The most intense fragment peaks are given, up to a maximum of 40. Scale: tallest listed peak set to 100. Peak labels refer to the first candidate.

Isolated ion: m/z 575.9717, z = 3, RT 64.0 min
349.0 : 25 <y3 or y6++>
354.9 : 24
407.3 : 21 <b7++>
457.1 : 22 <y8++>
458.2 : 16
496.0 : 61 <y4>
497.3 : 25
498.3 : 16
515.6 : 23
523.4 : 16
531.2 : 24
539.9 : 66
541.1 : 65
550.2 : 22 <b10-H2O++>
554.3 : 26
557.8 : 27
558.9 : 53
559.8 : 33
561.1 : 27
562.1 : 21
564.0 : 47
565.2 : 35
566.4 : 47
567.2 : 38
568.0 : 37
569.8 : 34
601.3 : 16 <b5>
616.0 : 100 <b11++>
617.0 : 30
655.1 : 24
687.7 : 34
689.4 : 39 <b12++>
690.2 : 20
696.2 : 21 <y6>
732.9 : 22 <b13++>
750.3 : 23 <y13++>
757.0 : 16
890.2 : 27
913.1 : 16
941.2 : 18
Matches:
* KVPEFLVGC(+57.02)SLFSSR, probability 0.99
Modified residues: carbamidomethylation on C9
Calculated mass: 1724.8920 Da
Mass error: +0.7 ppm
Share of listed intensity explained: 30%
Bond coverage: 7 of 14
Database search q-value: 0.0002
Precursor neutral mass: 1724.893 Da
Stretches of unproven order: K1-V2, P3-F5, L6-V7, G8-C9, S10-L11, S14-R15

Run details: Cleavage enzyme: trypsin. Precursor fragmentation: CID. Low-resolution MS/MS; allow 0.5 m/z on fragment masses.